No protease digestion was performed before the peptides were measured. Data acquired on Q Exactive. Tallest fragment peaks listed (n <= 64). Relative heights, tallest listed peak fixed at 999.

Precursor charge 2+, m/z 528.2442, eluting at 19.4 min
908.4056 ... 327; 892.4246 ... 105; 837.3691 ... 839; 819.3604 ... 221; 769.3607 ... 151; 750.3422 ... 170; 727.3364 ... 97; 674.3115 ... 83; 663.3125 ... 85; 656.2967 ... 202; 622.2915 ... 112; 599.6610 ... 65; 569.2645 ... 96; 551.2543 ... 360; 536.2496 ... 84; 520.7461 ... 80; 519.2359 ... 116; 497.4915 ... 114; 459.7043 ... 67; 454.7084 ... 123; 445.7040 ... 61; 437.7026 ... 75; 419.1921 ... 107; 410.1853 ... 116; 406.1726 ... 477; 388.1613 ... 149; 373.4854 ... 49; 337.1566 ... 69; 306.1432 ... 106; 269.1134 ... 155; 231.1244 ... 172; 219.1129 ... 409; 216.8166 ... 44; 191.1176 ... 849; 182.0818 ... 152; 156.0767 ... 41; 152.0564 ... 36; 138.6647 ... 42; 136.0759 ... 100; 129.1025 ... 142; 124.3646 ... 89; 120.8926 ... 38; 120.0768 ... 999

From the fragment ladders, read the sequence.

For precursor m/z 528.2442 and charge 2+: neutral mass 1054.474 Da.

Beginning at water plus a proton (19.018), read the y ions from the C-terminus:
y1 182.0818: +163.0640 = Y
y2 269.1134: +87.0316 = S
y3 406.1726: +137.0592 = H
y5 663.3125: +257.1399 = a gap (could be E + K, or R + T, in either order)
y6 750.3422: +87.0297 = S
y7 837.3691: +87.0269 = S
y8 908.4056: +71.0365 = A
MH+ minus the last y ion: 147.08 = F

b series, reading in from the N-terminus, initial value a proton (1.007):
b2 219.1129: +218.1056 = a gap (could be A + F, in either order)
b3 306.1432: +87.0303 = S

So far the sequence reads FASS<gap 257.1399>HSY, with masses in place of the unread parts.

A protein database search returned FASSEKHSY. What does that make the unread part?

The gap of 257.1399 is EK, calculated 257.138.
Its calculated mass is 1054.472 Da, and the precursor gives 1054.474.

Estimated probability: 0.99
Peak assignments: 182.0818 is y1 | 269.1134 is y2 | 406.1726 is y3 | 663.3125 is y5 | 750.3422 is y6 | 837.3691 is y7 | 419.1921 is y7++ | 908.4056 is y8 | 454.7084 is y8++ | 219.1129 is b2 | 306.1432 is b3 | 437.7026 is b8++ | 388.1613 is y3-H2O | 819.3604 is y7-H2O | 410.1853 is y7-H2O++ | 445.7040 is y8-H2O++ | 769.3607 is b7-H2O | 191.1176 is a2 | 519.2359 is precursor-H2O++ | 136.0759 is imm Y